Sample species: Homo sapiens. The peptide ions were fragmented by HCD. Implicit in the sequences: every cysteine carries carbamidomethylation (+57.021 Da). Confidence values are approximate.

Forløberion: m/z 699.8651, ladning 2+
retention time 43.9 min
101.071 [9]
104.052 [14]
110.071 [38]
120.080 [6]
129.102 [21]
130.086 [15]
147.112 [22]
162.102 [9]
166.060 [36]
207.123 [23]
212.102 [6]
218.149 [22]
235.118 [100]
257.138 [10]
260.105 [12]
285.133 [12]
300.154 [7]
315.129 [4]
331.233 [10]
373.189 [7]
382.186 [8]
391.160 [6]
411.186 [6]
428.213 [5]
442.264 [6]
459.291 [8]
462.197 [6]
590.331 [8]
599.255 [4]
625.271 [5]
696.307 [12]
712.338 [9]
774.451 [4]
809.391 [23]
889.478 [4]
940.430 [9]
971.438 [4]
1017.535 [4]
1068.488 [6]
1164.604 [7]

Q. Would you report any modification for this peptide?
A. No.

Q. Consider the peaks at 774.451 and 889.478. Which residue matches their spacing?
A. The spacing of 115.027 matches aspartate (D), whose residue mass is 115.027.

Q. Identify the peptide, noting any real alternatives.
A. PHFQDALMQLAK
Probability: 99%

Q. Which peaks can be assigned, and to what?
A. 101.071 is Imm-Q; 104.052 is Imm-M; 110.071 is Imm-H; 120.080 is Imm-F; 129.102 is y1-H2O; 130.086 is y1-NH3; 147.112 is y1; 207.123 is a2; 218.149 is y2; 235.118 is b2; 257.138 is internal HF-CO; 260.105 is internal MQ; 285.133 is internal HF; 300.154 is internal DAL; 315.129 is internal QDA; 331.233 is y3; 373.189 is internal LMQ; 382.186 is b3; 391.160 is internal FQD; 428.213 is internal QDAL; 442.264 is y4-NH3; 459.291 is y4; 462.197 is internal FQDA; 590.331 is y5; 625.271 is b5; 696.307 is b6; 774.451 is y7; 809.391 is b7; 889.478 is y8; 940.430 is b8; 1017.535 is y9; 1068.488 is b9; 1164.604 is y10

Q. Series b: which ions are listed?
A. b2, b3, b5, b6, b7, b8 and b9.

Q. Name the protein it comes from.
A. Talin-1 (TLN1, Q9Y490), residues 662 to 673.

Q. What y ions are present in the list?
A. y1, y2, y3, y4, y5, y7, y8, y9 and y10.